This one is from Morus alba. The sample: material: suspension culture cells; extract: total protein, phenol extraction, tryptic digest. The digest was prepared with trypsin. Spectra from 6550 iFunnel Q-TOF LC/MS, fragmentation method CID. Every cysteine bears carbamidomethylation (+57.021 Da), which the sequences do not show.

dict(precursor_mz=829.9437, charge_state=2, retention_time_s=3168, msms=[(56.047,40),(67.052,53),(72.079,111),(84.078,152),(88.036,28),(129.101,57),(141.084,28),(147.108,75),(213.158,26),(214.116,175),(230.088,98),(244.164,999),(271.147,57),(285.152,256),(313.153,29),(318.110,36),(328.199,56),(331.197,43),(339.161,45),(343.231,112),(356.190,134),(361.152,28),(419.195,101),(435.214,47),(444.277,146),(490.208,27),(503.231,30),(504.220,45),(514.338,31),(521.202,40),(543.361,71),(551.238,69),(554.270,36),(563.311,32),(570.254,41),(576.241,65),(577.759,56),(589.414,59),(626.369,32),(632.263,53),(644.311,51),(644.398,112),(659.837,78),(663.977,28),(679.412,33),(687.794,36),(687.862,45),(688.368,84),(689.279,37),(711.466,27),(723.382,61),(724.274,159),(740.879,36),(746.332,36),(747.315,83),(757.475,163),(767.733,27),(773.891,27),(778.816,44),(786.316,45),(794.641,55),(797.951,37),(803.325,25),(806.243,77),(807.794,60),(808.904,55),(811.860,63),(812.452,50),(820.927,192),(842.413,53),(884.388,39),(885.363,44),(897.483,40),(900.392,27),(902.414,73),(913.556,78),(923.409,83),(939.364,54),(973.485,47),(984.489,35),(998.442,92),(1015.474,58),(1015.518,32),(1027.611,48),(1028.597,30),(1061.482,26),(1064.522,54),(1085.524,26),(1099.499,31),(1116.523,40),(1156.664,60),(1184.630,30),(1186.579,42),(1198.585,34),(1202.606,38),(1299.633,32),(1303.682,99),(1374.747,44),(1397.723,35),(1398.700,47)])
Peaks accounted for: [(244.164, "y2"), (820.927, "prec-H2O++"), (757.475, "y7"), (444.277, "y4"), (644.398, "y6"), (343.231, "y3"), (72.079, "imm(V)"), (998.442, "b10-NH3"), (913.556, "y9"), (902.414, "b9"), (543.361, "y5"), (1156.664, "y11"), (1015.474, "b10"), (129.101, "y1-H2O"), (632.263, "b6"), (1027.611, "y10"), (1398.700, "b14-NH3"), (786.316, "b8-NH3"), (885.363, "b9-NH3"), (1116.523, "b11"), (884.388, "b9-H2O"), (1397.723, "b14-H2O"), (1198.585, "b12-NH3"), (1299.633, "b13-NH3"), (1099.499, "b11-NH3"), (503.231, "b5"), (361.152, "SAAM internal"), (213.158, "VL internal"), (803.325, "b8")]
Match: (carb)-VSAAMENGVLTVTVPK
ID confidence: about even, 60%